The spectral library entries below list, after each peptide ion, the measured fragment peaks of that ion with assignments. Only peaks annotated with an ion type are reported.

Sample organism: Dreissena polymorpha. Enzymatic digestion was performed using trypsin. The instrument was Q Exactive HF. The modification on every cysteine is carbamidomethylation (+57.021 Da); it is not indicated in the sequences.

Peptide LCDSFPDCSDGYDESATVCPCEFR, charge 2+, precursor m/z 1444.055
213.09,3% [internal PD]
235.11,3% [internal SF]
246.13,2% [a2]
274.12,18% [b2]
276.06,12% [internal CD]
322.19,21% [y2]
332.12,4% [internal DSF-H2O]
345.08,12% [internal CDS-H2O]
350.14,4% [internal DSF]
363.10,10% [internal CDS]
389.15,13% [b3]
451.23,2% [y3]
458.17,12% [b4-H2O]
460.15,3% [internal PDCS]
476.18,10% [b4]
510.17,4% [internal CDSF]
575.18,25% [internal PDCSD]
595.25,9% [a5]
605.24,2% [b5-H2O]
611.26,3% [y4]
623.25,4% [b5]
632.20,2% [internal PDCSDG]
691.29,6% [y5-NH3]
708.31,77% [y5]
851.32,7% [y6-NH3]
868.34,100% [y6]
967.41,16% [y7]
1068.46,35% [y8]
1139.50,15% [y9]
1226.52,24% [y10]
1337.56,3% [y11-H2O]
1338.56,3% [y11-NH3]
1355.57,22% [y11]
1356.57,23% [y11+i]
1470.59,18% [y12]
1471.59,21% [y12+i]
1633.66,3% [y13]
1690.69,24% [y14]
1691.68,33% [y14+i]
1805.72,4% [y15]
2264.87,13% [y19]
Probability correct: 99%